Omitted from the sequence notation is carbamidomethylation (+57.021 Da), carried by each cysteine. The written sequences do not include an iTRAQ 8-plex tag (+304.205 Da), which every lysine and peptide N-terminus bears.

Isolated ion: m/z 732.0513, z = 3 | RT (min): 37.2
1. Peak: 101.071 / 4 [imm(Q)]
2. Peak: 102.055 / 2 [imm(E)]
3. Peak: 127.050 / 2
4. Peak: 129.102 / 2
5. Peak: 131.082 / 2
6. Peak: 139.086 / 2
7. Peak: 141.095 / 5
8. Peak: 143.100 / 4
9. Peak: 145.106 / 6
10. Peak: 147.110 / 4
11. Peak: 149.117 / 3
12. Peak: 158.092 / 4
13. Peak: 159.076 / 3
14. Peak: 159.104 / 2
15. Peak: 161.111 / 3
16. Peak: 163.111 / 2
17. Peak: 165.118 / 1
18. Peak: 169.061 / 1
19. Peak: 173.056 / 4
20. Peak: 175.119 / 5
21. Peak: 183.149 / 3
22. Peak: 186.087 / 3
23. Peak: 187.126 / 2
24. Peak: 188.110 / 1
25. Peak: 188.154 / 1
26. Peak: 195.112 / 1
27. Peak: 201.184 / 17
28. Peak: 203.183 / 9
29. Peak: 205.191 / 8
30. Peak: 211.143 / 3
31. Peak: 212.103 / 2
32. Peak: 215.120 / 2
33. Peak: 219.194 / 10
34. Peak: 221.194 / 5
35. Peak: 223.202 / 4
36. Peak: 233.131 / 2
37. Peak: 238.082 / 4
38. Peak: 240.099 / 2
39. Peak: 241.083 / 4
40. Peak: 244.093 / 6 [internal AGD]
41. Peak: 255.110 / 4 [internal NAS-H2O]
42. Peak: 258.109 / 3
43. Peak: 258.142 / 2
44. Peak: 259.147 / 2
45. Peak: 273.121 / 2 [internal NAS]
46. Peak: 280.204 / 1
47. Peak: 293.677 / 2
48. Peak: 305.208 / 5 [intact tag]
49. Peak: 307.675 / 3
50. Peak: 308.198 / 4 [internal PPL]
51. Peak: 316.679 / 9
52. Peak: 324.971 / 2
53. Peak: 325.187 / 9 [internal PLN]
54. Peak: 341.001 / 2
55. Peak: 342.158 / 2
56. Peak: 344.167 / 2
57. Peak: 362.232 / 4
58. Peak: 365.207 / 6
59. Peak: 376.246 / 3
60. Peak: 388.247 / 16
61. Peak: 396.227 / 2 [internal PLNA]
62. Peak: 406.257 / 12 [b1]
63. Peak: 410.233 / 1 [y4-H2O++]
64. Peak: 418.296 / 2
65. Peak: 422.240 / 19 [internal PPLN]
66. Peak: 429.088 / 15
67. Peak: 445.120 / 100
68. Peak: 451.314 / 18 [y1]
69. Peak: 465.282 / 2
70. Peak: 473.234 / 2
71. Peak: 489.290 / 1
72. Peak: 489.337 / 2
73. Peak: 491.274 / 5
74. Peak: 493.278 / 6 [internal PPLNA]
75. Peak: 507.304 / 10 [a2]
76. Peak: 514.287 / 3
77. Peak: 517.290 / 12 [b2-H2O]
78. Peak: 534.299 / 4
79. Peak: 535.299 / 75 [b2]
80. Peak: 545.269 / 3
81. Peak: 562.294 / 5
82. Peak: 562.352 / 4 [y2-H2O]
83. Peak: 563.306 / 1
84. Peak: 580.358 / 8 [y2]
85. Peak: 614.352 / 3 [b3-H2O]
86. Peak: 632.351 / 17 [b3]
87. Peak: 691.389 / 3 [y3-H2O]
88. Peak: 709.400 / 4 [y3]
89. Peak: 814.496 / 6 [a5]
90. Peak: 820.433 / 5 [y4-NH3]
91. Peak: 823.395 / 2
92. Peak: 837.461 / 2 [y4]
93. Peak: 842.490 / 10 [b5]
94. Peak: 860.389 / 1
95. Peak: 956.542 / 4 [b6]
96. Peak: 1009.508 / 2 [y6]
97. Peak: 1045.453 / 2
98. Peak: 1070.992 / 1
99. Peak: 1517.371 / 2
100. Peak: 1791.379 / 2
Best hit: TEPPLNASAGDQEEK
Estimated probability: 0.99
Modified residues: only the fixed ones | Monoisotopic mass: 2193.1375 Da | Error: -2.5 ppm | Matched intensity: 42% | Source protein: Hypoxia up-regulated protein 1 (Hyou1, Q63617) | Residues: 926-940 | Neutral mass: 2193.132 Da | Order not fixed by the main ion series: P4-L5, A7-A9, G10-D11

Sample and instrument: organism=Rattus rattus. The sample: material: INS-1E insulinoma cells; strain: INS-1E. Digestion protease: trypsin. Acquisition details: instrument LTQ Orbitrap Velos, fragmentation HCD.